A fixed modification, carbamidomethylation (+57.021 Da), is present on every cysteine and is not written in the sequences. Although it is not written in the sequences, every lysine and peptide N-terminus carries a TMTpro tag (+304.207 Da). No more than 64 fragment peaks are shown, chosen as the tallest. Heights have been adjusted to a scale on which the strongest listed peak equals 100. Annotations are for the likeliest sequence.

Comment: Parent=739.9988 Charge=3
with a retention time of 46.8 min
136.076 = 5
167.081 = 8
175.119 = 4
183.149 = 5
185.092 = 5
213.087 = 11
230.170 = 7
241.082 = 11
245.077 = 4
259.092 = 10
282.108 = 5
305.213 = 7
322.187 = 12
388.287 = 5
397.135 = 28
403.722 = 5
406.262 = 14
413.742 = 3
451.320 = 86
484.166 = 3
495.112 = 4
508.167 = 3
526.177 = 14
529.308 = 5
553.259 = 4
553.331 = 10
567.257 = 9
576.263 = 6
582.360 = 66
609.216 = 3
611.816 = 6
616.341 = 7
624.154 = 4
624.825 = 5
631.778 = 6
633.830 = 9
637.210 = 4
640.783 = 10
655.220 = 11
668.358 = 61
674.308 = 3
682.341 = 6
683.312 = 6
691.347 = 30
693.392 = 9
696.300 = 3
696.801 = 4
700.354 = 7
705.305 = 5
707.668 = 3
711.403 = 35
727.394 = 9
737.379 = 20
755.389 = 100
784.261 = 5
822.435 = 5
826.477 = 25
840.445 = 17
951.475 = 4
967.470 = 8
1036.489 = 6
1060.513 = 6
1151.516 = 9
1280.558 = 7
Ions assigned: y1 +K (451.320), y2 +M (582.360), y3 +E (711.403), y4 +E (840.445), b1 +T (406.262), b2 +F (553.331), b3 +D (668.358), b4 +S (755.389), b6 +PD (967.470), y3-H2O (693.392), y4-H2O (822.435), y5-H2O (951.475), y9-H3PO4++ (683.312), b4-H2O (737.379), b7-H3PO4 (1036.489), b8-H3PO4 (1151.516), b9-H3PO4 (1280.558), a4 (727.394), internal SP-H2O (167.081), internal SP (185.092), internal PD (213.087), internal EE-H2O (241.082), internal DE (245.077), internal EE (259.092), internal PDS[+79.9663]D (495.112), internal PDS[+79.9663]DE (624.154), intact tag (305.213)
What it could be:
1) TFDSPDS[+79.9663]DEEEMK (confidence 0.99)
Modifications: phosphorylation on S7
Elemental formula: C78[13C]14H143N16[15N]4O38PS
Precursor error: +2.9 ppm
Cleavages seen: 9 of 12
Precursor neutral mass: 2216.975 Da
Order taken from the database: P5-D6, S7-E9

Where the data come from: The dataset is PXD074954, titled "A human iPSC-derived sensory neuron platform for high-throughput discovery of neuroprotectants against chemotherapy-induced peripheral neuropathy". Biological source: Homo sapiens. Experimental condition: run type: fraction series; extract: Fe-NTA phosphopeptide enrichment; fraction: 9. The peptides come from proteins digested with trypsin. The instrument in this experiment was Orbitrap Ascend; ions were fragmented by HCD.